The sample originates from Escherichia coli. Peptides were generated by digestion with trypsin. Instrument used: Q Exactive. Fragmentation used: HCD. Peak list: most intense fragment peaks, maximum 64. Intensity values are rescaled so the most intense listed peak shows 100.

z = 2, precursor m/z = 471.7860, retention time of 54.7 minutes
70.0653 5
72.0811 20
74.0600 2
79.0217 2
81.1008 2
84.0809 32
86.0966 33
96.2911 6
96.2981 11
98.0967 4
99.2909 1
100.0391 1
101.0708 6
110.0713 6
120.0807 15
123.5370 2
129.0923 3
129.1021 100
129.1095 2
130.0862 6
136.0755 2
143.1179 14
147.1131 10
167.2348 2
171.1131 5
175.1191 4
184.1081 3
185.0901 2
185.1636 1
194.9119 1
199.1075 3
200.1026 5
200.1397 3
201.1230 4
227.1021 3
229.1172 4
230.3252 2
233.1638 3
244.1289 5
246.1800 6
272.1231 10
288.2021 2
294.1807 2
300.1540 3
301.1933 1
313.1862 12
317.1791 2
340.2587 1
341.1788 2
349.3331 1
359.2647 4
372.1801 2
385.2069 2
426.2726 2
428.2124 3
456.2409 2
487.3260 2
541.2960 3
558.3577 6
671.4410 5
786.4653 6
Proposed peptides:
1. [Carbamidomethyl]-VDLAQLVK	high, 90%
Elemental formula: C42H75N11O13; Intensity explained: 70%; Cleavages seen: 7 of 7; Taxon: Escherichia coli; Observed mass: 941.557 Da; Residues the ladder does not order: none
Annotated peaks: y1+ +K at 147.1131; y2+ +V at 246.1800; y3+ +L at 359.2647; y4+ +Q at 487.3260; y5+ +A at 558.3577; y6+ +L at 671.4410; y7+ +D at 786.4653; b2+ +[Carbamidomethyl]-VD at 272.1231; b3+ +L at 385.2069; b4+ +A at 456.2409; y1-NH3+ at 130.0862; a1+ at 129.1021; a2+ at 244.1289; internal-AQ at 200.1026; internal-DL-CO at 201.1230; internal-DL at 229.1172; internal-DLA at 300.1540; internal-LAQ at 313.1862; internal-LAQL at 426.2726; internal-DLAQ at 428.2124; imm(V) at 72.0811; imm(K-NH3) at 84.0809; imm(L/I) at 86.0966; imm(Q) at 101.0708